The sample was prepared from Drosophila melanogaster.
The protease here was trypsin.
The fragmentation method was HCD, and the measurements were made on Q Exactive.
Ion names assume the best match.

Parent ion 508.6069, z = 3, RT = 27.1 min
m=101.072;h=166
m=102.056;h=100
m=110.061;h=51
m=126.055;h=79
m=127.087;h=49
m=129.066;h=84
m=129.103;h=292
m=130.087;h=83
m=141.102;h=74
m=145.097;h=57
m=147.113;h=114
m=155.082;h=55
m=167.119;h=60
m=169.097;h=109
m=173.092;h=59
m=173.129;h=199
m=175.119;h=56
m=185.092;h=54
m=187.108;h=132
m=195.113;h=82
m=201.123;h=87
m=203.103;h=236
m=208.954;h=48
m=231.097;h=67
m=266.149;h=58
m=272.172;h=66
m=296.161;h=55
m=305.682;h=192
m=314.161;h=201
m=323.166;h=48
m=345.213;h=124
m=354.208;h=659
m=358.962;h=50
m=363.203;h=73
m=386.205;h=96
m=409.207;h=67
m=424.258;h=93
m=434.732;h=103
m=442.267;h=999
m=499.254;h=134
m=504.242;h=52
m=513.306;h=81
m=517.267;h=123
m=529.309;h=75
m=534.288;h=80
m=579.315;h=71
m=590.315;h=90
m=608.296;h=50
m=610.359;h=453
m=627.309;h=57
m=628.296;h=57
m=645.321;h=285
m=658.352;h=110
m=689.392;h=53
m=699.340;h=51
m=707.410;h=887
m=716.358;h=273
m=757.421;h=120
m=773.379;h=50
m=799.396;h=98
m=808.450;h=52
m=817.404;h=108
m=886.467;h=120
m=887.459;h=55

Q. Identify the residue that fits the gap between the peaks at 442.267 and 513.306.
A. With a residue mass of 71.037, alanine (A) matches the gap of 71.039.

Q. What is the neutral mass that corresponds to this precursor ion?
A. The calculation (m/z − 1.00728) × 3 returns 1522.799 Da.

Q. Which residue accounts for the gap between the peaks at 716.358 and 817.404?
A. For a gap of 101.046, the match is threonine (T), with residue mass 101.048.

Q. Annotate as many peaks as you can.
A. imm(Q) = 101.072, imm(E) = 102.056, y_1-18 = 129.103, y_1-17 = 130.087, AT-28 internal = 145.097, y_1 = 147.113, AT-18 internal = 155.082, PP-28 internal = 167.119, b_2-17 = 169.097, AT internal = 173.092, TT-18 internal = 185.092, PP internal = 195.113, TT internal = 203.103, ET internal = 231.097, PPA internal = 266.149, TPP internal = 296.161, y_6^2 = 305.682, b_6-18^2 = 314.161, b_6^2 = 323.166, y_3 = 345.213, y_7^2 = 354.208, PPAP internal = 363.203, b_8^2 = 409.207, y_4-18 = 424.258, y_4 = 442.267, b_5-18 = 499.254, y_5 = 513.306, b_5 = 517.267, y_6 = 610.359, b_6-18 = 627.309, b_6-17 = 628.296, b_6 = 645.321, y_7-18 = 689.392, y_7 = 707.410, b_7 = 716.358, b_8-18 = 799.396, y_8 = 808.450, b_8 = 817.404

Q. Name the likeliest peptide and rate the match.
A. KGETTQATPPAPPTK (confident)